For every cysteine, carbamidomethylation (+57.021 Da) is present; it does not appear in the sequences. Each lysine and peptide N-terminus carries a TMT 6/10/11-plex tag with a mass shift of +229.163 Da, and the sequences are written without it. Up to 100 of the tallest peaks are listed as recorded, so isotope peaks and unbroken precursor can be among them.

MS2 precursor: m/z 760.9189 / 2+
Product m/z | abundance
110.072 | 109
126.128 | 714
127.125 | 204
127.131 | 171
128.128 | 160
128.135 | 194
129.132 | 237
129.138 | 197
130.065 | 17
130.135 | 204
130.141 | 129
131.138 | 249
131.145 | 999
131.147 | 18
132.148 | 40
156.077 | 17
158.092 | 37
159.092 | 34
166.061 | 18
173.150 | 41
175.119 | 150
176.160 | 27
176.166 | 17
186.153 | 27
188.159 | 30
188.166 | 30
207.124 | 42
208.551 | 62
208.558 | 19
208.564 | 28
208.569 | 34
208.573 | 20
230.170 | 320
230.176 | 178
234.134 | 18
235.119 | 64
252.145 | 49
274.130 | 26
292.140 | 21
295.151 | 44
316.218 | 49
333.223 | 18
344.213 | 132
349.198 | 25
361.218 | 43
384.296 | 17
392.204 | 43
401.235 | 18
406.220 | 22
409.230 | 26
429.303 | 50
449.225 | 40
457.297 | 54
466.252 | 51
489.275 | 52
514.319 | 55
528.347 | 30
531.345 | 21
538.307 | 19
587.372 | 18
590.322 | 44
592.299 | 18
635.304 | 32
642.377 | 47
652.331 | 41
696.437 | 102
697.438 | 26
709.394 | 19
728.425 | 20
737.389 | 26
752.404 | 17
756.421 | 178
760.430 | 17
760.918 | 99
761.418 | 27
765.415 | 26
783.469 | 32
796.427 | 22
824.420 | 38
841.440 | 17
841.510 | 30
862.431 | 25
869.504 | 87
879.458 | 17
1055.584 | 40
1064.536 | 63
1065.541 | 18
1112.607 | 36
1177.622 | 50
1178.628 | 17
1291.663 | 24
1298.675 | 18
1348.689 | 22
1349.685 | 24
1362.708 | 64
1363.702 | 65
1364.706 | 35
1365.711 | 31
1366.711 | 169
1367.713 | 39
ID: NLGQNLWGPHR - 99%
Molecular formula: C65[13C]4H106N21[15N]O17; Cleavages seen: 9 of 10; Protein: Protein RCC2 (RCC2, Q9P258); Protein positions: 131-141; Stretches of unproven order: P9-H10
Peak identities:
131.15,reporter
126.13,reporter
230.17,whole tag
131.14,reporter
129.13,reporter
127.13,reporter
130.14,reporter
129.14,reporter
128.14,reporter
756.42,b5+
127.13,reporter
128.13,reporter
175.12,y1+
344.21,b1+
130.14,reporter
110.07,imm(H)
760.92,p++
869.50,b6+
1064.54,y9+
514.32,b3+
457.30,b2+
466.25,y4+
429.30,a2+
1177.62,y10+
316.22,a1+
642.38,b4+
295.15,y2-NH3+
392.20,y3-NH3+
652.33,y5+
132.15,reporter 13C
449.23,y4-NH3+
1055.58,b7+
158.09,y1-NH3+
1112.61,b8+
159.09,imm(W)
635.30,y5-NH3+
841.51,a6+
761.42,p++ 13C
765.42,y6+
409.23,y3+
862.43,y7-NH3+
292.14,int. GPH
728.43,a5+
1065.54,y9+ 13C
131.15,reporter
1178.63,y10+ 13C
879.46,y7+
752.40,p-NH3++

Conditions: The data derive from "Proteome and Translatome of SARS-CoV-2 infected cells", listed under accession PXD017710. The sample is from Homo sapiens. Proteins were cut into peptides with trypsin. Which instrument and fragmentation? Q Exactive HF and HCD.